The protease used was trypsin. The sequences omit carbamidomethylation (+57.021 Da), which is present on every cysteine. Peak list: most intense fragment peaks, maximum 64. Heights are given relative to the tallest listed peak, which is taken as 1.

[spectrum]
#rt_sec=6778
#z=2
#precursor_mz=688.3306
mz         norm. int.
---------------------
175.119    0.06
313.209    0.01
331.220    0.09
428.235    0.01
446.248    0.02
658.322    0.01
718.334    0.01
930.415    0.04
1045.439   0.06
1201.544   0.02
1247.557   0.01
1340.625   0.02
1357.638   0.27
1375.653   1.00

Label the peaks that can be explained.
175.12 is y1 +R | 331.22 is y2 +R | 446.25 is y3 +D | 658.32 is y5 +PD | 1247.56 is y10 | 718.33 is b6 | 930.42 is b8 +PD | 1045.44 is b9 +D | 1201.54 is b10 +R | 313.21 is y2-H2O | 428.24 is y3-H2O | 1375.65 is parent

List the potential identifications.
KGTWMNPDDRR [99%]

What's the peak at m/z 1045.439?
m/z 1045.439, ion b9, the first 9 residues (KGTWMNPDD), charge 1+.

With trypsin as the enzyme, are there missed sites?
Total missed: 2 (after K1 and R10).

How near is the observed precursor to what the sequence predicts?
Calculation gives m/z 688.3304, hence an error of +0.3 ppm.

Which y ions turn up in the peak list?
y1, y2, y3, y5 and y10.